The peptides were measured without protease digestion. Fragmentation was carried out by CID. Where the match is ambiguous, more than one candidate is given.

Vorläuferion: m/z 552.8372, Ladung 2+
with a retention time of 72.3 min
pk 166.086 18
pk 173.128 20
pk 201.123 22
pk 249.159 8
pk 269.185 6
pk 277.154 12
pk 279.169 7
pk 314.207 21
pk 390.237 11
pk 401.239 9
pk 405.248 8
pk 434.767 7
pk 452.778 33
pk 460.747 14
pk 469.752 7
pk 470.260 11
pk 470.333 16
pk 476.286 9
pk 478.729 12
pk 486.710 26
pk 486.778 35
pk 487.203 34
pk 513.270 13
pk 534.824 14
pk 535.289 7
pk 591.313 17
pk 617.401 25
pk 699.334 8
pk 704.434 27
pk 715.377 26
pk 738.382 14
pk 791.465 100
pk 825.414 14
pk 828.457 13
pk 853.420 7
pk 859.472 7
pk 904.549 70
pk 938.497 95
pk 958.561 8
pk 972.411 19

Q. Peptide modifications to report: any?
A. Modifications to report: none.

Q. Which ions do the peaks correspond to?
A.
- y4, 470.333
- y5 +F, 617.401
- y6 +S, 704.434
- y7 +S, 791.465
- y8 +I, 904.549
- y8++, 452.778
- b2 +SL, 201.123
- b3 +I, 314.207
- b4 +S, 401.239
- b9, 958.561
- b5-H2O, 470.260
- a2, 173.128

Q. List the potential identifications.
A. SLISSFPLLK [almost certain, 99%]

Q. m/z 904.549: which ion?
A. The annotation at m/z 904.549 is y8, which stands for the last 8 residues (ISSFPLLK), charge 1+.